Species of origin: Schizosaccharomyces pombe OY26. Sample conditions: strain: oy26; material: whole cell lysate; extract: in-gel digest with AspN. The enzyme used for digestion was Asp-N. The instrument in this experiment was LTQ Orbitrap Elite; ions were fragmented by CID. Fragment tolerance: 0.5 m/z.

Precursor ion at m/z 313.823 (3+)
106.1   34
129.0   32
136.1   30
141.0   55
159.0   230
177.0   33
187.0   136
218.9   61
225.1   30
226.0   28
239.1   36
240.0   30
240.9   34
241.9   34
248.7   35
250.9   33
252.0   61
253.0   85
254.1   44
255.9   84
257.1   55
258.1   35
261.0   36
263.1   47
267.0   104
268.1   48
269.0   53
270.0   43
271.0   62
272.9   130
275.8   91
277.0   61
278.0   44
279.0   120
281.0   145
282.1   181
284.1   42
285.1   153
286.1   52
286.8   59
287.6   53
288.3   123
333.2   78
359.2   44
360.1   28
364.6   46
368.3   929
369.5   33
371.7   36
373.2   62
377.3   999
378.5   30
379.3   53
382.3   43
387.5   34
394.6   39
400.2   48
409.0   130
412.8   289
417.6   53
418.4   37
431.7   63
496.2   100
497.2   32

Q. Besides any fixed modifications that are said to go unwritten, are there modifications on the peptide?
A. No, none to report.

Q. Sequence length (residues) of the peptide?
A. Number of residues: 8.

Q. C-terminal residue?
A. Serine, S.

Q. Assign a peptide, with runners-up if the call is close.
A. {"DAEKYRAS": "99%"}

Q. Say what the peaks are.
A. [(106.1, "y1"), (136.1, "immonium Y"), (159.0, "a2 or y2-18"), (177.0, "y2"), (187.0, "b2"), (275.8, "y7^3"), (279.0, "b7^3"), (333.2, "y3"), (368.3, "y6-18^2"), (377.3, "y6^2"), (412.8, "y7^2"), (496.2, "y4"), (497.2, "y4+i")]

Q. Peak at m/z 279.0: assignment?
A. m/z 279.0 is assigned as b7^3, that is, the first 7 residues (DAEKYRA), charge 3+.

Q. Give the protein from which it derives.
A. Iron-sulfur cluster biogenesis chaperone, mitochondrial (ssc1, P22774), residues 561 to 568.

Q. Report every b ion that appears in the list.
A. b2 and b7.